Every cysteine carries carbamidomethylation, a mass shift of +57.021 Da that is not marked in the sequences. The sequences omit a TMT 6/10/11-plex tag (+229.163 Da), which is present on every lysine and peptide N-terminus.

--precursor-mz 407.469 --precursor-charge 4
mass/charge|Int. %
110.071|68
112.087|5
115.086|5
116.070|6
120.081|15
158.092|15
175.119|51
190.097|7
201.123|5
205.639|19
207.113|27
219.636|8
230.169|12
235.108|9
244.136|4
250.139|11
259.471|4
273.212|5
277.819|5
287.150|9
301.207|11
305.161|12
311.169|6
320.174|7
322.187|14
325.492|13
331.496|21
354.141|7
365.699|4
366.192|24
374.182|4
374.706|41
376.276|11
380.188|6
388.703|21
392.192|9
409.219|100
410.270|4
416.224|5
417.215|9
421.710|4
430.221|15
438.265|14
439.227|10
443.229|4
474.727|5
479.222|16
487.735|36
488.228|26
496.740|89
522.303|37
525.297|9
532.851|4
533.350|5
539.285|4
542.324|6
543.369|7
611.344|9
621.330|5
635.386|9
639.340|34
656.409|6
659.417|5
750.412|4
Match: AHSNHTDIISFR
Assignment confidence: 99%
PTMs: only the fixed ones | Elemental formula: C68[13C]4H112N21[15N]O21 | Bond coverage: 11 of 11 | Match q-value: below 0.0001 | Organism: Mus musculus | Neutral mass: 1625.847 Da | Stretches of unproven order: none
Annotation:
110.071,imm. H
112.087,imm. R-NH3
120.081,imm. F
158.092,y1-NH3
175.119,y1
201.123,internal IS
207.113,internal SF-CO
219.636,b2²⁺
230.169,intact tag
235.108,internal SF
259.471,b5³⁺
273.212,a1
301.207,b1
305.161,y2-NH3
311.169,b4-H2O²⁺
320.174,b4²⁺
322.187,y2
331.496,b7³⁺
354.141,internal HTD
380.188,b5-NH3²⁺
388.703,b5²⁺
392.192,y3-NH3
409.219,y3
410.270,a2
430.221,b6-H2O²⁺
438.265,b2
439.227,b6²⁺
487.735,b7-H2O²⁺
488.228,b7-NH3²⁺
496.740,b7²⁺
522.303,y4
525.297,b3
611.344,a4
621.330,b4-H2O
635.386,y5
639.340,b4
750.412,y6

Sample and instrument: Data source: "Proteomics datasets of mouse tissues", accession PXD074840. The sample under study is from Mus musculus. Recorded for this sample: strain: C57BL/6N; sex: male and female mixed in TMT set. Proteins were subjected to digestion with trypsin. The mass spectrometer used was Orbitrap Exploris 240, with HCD as the fragmentation method.